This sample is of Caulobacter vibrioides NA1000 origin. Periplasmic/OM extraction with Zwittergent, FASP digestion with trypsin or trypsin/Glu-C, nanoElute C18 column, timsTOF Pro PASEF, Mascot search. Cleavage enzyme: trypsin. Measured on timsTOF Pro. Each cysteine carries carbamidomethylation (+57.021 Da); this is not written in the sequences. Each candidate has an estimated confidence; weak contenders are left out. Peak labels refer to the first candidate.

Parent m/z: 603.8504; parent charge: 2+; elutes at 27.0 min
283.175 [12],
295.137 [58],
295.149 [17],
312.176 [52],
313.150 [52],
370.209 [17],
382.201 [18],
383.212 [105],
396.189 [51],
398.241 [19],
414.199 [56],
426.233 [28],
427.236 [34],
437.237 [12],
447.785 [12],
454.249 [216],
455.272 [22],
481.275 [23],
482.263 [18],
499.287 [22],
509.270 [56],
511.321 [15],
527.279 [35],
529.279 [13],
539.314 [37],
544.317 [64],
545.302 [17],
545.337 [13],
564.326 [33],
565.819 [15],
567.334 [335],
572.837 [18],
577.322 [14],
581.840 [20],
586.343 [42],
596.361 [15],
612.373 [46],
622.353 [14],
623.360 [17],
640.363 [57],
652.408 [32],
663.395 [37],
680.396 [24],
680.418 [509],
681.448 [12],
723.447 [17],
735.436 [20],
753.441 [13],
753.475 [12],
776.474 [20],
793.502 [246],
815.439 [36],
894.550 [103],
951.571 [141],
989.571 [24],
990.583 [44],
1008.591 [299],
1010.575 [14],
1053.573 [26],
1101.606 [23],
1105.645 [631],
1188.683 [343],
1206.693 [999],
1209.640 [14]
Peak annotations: 312.176 is y2+ +HR, 383.212 is y3+ +A, 454.249 is y4+ +A, 567.334 is y5+ +L, 680.418 is y6+ +L, 793.502 is y7+ +I, 894.550 is y8+ +T, 447.785 is y8++, 951.571 is y9+ +G, 1008.591 is y10+ +G, 1105.645 is y11+ +P, 313.150 is b4+, 414.199 is b5+ +T, 527.279 is b6+ +I, 640.363 is b7+ +L, 753.441 is b8+ +L, 295.149 is y2-NH3+, 663.395 is y6-NH3+, 776.474 is y7-NH3+, 990.583 is y10-H2O+, 544.317 is y11-H2O++, 295.137 is b4-H2O+, 396.189 is b5-H2O+, 509.270 is b6-H2O+, 622.353 is b7-H2O+, 735.436 is b8-H2O+, 499.287 is a6+, 612.373 is a7+, 1206.693 is p+, 426.233 is PGGTI internal, 539.314 is PGGTIL internal
Leading candidate: TPGGTILLAAHR
How sure: confident, 99%
Modified residues: none | Formula: C53H91N17O15 | Precursor mass error: -1.5 ppm | Explained intensity: 82% | Source protein: Argininosuccinate synthase (argG, B8GXL9) | Residues: 282-293 | Taxon: Caulobacter vibrioides | Measured neutral mass: 1205.686 Da | Order not shown by the fragments: H11-R12